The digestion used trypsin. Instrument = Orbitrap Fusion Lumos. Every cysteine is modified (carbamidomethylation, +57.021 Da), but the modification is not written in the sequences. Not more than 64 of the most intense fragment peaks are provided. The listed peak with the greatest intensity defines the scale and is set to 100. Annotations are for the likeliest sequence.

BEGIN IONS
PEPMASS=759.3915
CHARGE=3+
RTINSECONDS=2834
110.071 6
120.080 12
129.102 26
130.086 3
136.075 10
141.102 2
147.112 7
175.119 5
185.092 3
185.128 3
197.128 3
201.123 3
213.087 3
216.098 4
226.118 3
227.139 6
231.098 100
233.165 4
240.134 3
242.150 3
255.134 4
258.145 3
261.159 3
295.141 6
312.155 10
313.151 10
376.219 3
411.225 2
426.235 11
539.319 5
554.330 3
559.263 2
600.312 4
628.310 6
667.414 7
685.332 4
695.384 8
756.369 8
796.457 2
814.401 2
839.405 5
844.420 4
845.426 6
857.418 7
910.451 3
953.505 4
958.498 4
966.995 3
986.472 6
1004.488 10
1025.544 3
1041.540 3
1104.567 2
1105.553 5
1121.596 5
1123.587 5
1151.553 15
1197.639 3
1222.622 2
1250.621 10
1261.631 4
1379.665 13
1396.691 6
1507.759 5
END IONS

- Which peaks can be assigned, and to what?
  {"231.10": "y2+", "261.16": "b2+", "628.31": "b5+", "685.33": "b6+", "756.37": "b7+", "857.42": "b8+", "1004.49": "b9+", "1151.55": "b10+", "1250.62": "b11+", "1379.67": "b12+", "1507.76": "b13+", "910.45": "b16++", "967.00": "b17++", "213.09": "y2-H2O+", "839.41": "b8-H2O+", "986.47": "b9-H2O+", "233.17": "a2+", "600.31": "a5+", "1222.62": "a11+", "185.09": "int. PS", "216.10": "int. SQ", "240.13": "int. EK-H2O", "242.15": "int. QL", "258.15": "int. EK", "295.14": "int. PSQ-H2O", "313.15": "int. PSQ", "426.24": "int. PSQL", "539.32": "int. PSQLL", "110.07": "imm H", "120.08": "imm F"}

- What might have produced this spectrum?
  FLTEHGATFFVEKPSQLLPD
Probability correct: 99%

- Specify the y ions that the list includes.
  y2.

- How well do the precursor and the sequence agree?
  Theoretical m/z = 759.3914, thus error = +0.1 ppm.

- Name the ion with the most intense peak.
  The ion at m/z 231.098 is y2+, corresponding to the last 2 residues (PD), charge 1+.

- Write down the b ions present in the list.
  b2, b5, b6, b7, b8, b9, b10, b11, b12, b13, b16 and b17.